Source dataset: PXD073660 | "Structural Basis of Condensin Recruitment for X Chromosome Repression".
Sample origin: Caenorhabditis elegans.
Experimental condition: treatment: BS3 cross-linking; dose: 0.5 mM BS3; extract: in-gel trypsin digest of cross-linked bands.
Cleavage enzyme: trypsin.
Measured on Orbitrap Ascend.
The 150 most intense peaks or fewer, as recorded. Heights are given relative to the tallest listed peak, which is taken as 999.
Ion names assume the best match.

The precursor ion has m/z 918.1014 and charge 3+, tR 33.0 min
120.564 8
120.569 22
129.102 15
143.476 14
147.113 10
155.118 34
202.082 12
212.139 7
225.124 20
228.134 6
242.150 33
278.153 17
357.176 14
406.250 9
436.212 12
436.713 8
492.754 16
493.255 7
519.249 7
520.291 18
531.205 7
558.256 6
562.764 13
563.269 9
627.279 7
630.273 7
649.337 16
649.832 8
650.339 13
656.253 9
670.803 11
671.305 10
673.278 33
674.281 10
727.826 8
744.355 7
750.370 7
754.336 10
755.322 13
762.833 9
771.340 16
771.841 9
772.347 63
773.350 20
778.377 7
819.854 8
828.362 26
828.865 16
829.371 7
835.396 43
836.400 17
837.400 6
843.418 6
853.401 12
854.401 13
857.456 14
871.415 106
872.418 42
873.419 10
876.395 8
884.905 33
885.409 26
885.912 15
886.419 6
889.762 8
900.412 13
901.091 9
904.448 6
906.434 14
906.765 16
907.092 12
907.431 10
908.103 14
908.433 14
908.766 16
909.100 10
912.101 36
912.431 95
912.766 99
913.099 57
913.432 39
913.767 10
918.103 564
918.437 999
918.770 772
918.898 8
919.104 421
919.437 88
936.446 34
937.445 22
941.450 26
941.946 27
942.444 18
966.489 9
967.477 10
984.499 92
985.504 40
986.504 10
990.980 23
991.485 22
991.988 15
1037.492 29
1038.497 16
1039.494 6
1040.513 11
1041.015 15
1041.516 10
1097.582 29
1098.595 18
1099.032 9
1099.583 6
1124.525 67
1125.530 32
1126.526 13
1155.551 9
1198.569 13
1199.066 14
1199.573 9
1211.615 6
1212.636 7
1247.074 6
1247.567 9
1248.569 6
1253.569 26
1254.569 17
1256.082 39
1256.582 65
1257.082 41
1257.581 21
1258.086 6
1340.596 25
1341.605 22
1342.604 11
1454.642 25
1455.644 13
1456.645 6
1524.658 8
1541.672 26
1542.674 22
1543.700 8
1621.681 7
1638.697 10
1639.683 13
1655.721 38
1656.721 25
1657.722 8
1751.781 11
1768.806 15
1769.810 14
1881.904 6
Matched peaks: 129.10 = y1-H2O, 147.11 = y1, 202.08 = internal SN, 225.12 = b2-NH3, 228.13 = internal LN, 242.15 = b2, 278.15 = y2, 357.18 = b3, 406.25 = y3, 436.21 = b8²⁺, 436.71 = b8²⁺ iso1, 492.75 = b9²⁺, 493.26 = b9²⁺ iso1, 519.25 = y9²⁺, 520.29 = y4, 558.26 = b5, 562.76 = y10²⁺, 563.27 = y10²⁺ iso1, 649.34 = y5, 650.34 = y5 iso1, 656.25 = b6-NH3, 670.80 = y12²⁺, 671.31 = y12²⁺ iso1, 673.28 = b6, 674.28 = b6 iso1, 727.83 = y13²⁺, 744.36 = a7, 750.37 = b14²⁺, 754.34 = b7-H2O, 755.32 = b7-NH3, 762.83 = y14-NH3²⁺, 771.34 = y14²⁺, 771.84 = y14²⁺ iso1, 772.35 = b7, 773.35 = b7 iso1, 778.38 = y6, 819.85 = y15-NH3²⁺, 828.36 = y15²⁺, 828.87 = y15²⁺ iso1, 829.37 = y15²⁺ iso2, 835.40 = y7, 836.40 = y7 iso1, 837.40 = y7 iso2, 843.42 = a8, 853.40 = b8-H2O, 854.40 = b8-H2O iso1, 871.42 = b8, 872.42 = b8 iso1, 873.42 = b8 iso2, 876.40 = y16-NH3²⁺, 884.91 = y16²⁺, 885.41 = y16²⁺ iso1, 885.91 = y16²⁺ iso2, 886.42 = y16²⁺ iso3, 900.41 = b17-NH3²⁺, 912.10 = precursor-H2O³⁺, 912.43 = precursor-NH3³⁺, 912.77 = precursor-NH3³⁺ iso1, 913.10 = precursor-NH3³⁺ iso2, 913.43 = precursor-NH3³⁺ iso3, 918.10 = precursor³⁺, 918.44 = precursor³⁺ iso1, 918.77 = precursor³⁺ iso2, 919.10 = precursor³⁺ iso3, 936.45 = y8, 937.45 = y8 iso1, 941.45 = y17²⁺, 941.95 = y17²⁺ iso1, 942.44 = y17²⁺ iso2, 966.49 = b9-H2O, 967.48 = b9-NH3, 984.50 = b9, 985.50 = b9 iso1, 986.50 = b9 iso2, 990.98 = y18²⁺, 991.49 = y18²⁺ iso1, 991.99 = y18²⁺ iso2, 1037.49 = y9, 1038.50 = y9 iso1, 1039.49 = y9 iso2, 1040.51 = y19²⁺, 1041.02 = y19²⁺ iso1, 1041.52 = y19²⁺ iso2, 1097.58 = b10, 1098.60 = b10 iso1, 1124.53 = y10, 1125.53 = y10 iso1, 1126.53 = y10 iso2, 1198.57 = y22²⁺, 1199.07 = y22²⁺ iso1, 1199.57 = y22²⁺ iso2, 1211.62 = b11, 1247.07 = y23-H2O²⁺, 1247.57 = y23-H2O²⁺ iso1, 1253.57 = y11, 1254.57 = y11 iso1, 1256.08 = y23²⁺, 1256.58 = y23²⁺ iso1, 1257.08 = y23²⁺ iso2, 1257.58 = y23²⁺ iso3, 1340.60 = y12, 1341.61 = y12 iso1, 1342.60 = y12 iso2, 1454.64 = y13, 1455.64 = y13 iso1, 1456.65 = y13 iso2, 1524.66 = y14-NH3, 1541.67 = y14, 1542.67 = y14 iso1, 1638.70 = y15-NH3, 1655.72 = y15, 1656.72 = y15 iso1, 1657.72 = y15 iso2, 1751.78 = y16-NH3, 1768.81 = y16, 1769.81 = y16 iso1, 1881.90 = y17
Candidates, best first:
- [Delta:H(2)C(2)]-SKDSNDVVILNSNSESTTGEENKMK (85%)
- something unlisted (15%)
Mods: an acetaldehyde adduct on the N-terminus
Calculated monoisotopic mass: 2751.2869 Da
Cleavages seen: 22 of 24
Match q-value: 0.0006
From protein: Condensin complex subunit capg-1 (capg-1, G5EFJ4)
Residues: 380-404
Observed mass: 2751.282 Da